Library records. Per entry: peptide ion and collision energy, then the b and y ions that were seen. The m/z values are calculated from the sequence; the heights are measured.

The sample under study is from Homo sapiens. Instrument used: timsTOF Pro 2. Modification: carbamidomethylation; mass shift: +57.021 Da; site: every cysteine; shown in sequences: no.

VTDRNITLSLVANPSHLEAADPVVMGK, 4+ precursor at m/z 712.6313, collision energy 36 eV
(201.123, 20) "b2",(335.175, 65) "y3",(400.717, 22) "b7 2+",(434.243, 43) "y4",(500.775, 57) "b9 2+"
(630.364, 45) "y6",(633.829, 45) "y12 2+",(699.378, 71) "b6",(699.391, 20) "b13 2+",(725.872, 53) "y14 2+"
(800.426, 86) "b7",(924.488, 47) "y18 2+",(968.004, 24) "y19 2+",(1113.626, 71) "b10",(1207.637, 22) "b23 2+"
(1266.651, 100) "y12"

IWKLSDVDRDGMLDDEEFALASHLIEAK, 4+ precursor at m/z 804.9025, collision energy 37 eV
(218.150, 100) "y2",(434.748, 87) "y8 2+",(460.277, 64) "y4",(541.350, 36) "b4",(557.306, 59) "b9 2+"
(600.343, 36) "y11 2+",(628.382, 38) "b5",(664.864, 66) "y12 2+",(710.420, 46) "y6",(868.489, 74) "y8"
(880.420, 18) "b15 2+",(944.941, 67) "b16 2+",(981.573, 34) "y9",(1009.462, 41) "b17 2+",(1052.610, 90) "y10"
(1082.996, 59) "b18 2+",(1113.605, 87) "b9",(1199.678, 44) "y11"

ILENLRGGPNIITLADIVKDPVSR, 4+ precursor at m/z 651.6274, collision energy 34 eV
(458.272, 100) "y4",(514.790, 31) "y9 2+",(532.796, 35) "b10 2+",(550.309, 59) "y10 2+",(573.299, 60) "y5"
(583.345, 52) "b5",(606.851, 64) "y11 2+",(657.375, 42) "y12 2+",(696.404, 53) "b13 2+",(701.394, 25) "y6"
(800.462, 9) "y7",(853.489, 22) "b8",(913.547, 11) "y8",(1028.573, 61) "y9",(1064.585, 55) "b10"
(1099.611, 11) "y10",(1171.676, 24) "b22 2+",(1290.753, 9) "b12",(1313.742, 22) "y12"

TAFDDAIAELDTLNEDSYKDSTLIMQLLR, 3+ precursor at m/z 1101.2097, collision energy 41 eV
(288.203, 22) "y2",(320.160, 19) "b3",(401.287, 19) "y3",(435.187, 29) "b4",(529.346, 12) "y4"
(550.214, 27) "b5",(621.251, 100) "b6",(660.386, 18) "y5",(734.336, 81) "b7",(773.470, 22) "y6"
(784.429, 33) "y13 2+",(805.373, 15) "b8",(841.943, 37) "y14 2+",(886.554, 7) "y7",(906.464, 25) "y15 2+"
(934.415, 39) "b9",(963.485, 29) "y16 2+",(987.602, 6) "y8",(1020.028, 22) "y17 2+",(1047.499, 20) "b10"
(1070.551, 6) "y18 2+",(1074.634, 32) "y9",(1128.065, 57) "y19 2+",(1162.526, 23) "b11",(1184.607, 34) "y20 2+"
(1189.661, 15) "y10",(1249.128, 33) "y21 2+",(1284.647, 66) "y22 2+",(1321.621, 26) "b24 2+",(1341.189, 37) "y23 2+"
(1376.707, 28) "y24 2+",(1434.221, 22) "y25 2+",(1491.734, 30) "y26 2+",(1507.713, 25) "b27 2+",(1565.268, 12) "y27 2+"
(1619.744, 15) "b15"